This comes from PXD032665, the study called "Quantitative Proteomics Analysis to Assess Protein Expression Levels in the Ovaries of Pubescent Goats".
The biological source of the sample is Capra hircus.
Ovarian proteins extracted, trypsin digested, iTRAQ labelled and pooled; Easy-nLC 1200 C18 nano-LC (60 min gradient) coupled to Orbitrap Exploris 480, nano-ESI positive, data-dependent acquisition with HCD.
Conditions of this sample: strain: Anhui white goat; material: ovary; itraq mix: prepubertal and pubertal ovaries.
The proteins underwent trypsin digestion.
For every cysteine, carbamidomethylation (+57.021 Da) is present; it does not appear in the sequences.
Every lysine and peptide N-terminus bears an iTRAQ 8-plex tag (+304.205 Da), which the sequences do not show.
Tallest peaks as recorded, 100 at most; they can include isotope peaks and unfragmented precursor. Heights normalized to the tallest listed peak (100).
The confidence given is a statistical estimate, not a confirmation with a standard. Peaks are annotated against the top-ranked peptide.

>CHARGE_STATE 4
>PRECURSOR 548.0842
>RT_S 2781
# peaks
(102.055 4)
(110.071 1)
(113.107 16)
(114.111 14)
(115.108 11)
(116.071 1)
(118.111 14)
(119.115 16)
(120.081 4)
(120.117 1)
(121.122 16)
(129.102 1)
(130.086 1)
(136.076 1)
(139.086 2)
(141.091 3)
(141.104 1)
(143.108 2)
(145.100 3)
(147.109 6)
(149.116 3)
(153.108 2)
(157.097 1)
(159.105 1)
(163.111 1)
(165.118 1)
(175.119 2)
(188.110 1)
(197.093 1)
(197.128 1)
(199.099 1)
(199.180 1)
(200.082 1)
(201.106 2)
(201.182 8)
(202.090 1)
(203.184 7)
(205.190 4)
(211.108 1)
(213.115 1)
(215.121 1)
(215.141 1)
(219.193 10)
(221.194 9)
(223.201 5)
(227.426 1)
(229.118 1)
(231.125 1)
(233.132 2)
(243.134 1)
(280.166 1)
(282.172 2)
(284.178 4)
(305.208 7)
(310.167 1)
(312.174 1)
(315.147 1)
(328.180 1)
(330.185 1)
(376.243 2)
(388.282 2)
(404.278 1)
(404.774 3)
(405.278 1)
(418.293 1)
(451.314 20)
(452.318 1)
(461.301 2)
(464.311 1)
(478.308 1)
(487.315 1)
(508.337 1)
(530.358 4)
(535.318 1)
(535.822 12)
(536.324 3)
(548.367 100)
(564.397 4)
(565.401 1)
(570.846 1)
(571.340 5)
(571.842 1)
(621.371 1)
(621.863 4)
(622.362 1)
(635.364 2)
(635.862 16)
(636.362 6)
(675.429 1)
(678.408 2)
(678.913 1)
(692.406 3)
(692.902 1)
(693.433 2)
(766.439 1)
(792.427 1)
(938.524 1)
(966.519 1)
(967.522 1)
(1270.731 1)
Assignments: 451.314 y1 +K, 564.397 y2 +I, 693.433 y3 +E, 376.243 b1 +A, 404.774 b2^2+ +K, 478.308 b3^2+ +F, 535.822 b4^2+ +D, 571.340 b5^2+ +A, 635.862 b6^2+ +E, 692.406 b7^2+ +L, 675.429 y3-18, 102.055 E immonium, 305.208 cleaved tag, 113.107 reporter ion, 114.111 reporter ion, 115.108 reporter ion, 118.111 reporter ion, 119.115 reporter ion, 120.117 reporter ion, 121.122 reporter ion, 405.278 b2^2+ isotope, 452.318 y1 isotope, 536.324 b4^2+ isotope, 565.401 y2 isotope, 571.842 b5^2+ isotope, 636.362 b6^2+ isotope, 692.902 b7^2+ isotope
Likeliest peptide: AKFDAELLEIK, probability 0.99
Modified residues: only the fixed ones
Calculated mass: 2188.3235 Da
Precursor mass error: -7.2 ppm
Share of listed intensity explained: 43%
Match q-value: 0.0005
Observed mass: 2188.308 Da
Order not shown by the fragments: none